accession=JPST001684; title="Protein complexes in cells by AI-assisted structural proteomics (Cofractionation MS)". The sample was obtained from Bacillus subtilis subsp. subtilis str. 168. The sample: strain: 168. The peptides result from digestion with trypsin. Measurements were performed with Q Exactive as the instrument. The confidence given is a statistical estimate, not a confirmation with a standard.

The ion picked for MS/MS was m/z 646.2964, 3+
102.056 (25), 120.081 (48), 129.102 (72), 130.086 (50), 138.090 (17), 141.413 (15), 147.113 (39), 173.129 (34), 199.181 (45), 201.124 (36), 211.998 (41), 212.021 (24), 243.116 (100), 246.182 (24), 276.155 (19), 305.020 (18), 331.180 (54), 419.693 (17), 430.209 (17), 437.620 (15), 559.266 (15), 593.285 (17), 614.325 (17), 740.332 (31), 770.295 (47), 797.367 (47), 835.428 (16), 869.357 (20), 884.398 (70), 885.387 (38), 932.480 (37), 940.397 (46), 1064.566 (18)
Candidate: EGEHSTEVALSGFTSEEK
Estimated confidence: near certain, 99%
PTMs: none
Elemental formula: C81H125N21O34
Calculated monoisotopic mass: 1935.8698 Da
Matched intensity: 49%
Backbone bonds with an ion: 7 of 17
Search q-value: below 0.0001
Source protein: Uncharacterized HTH-type transcriptional regulator YybA (yybA, P37503)
Observed mass: 1935.867 Da
Order not shown by the fragments: E1-E7, G12-E16
Peak assignments: a1 (102.056) | immonium F (120.081) | y1-H2O (129.102) | y1-NH3 (130.086) | y1 (147.113) | LS-CO internal (173.129) | LS internal (201.124) | y2 (276.155) | b7 (770.295) | y7 (797.367) | b8 (869.357) | y8 (884.398) | b9 (940.397)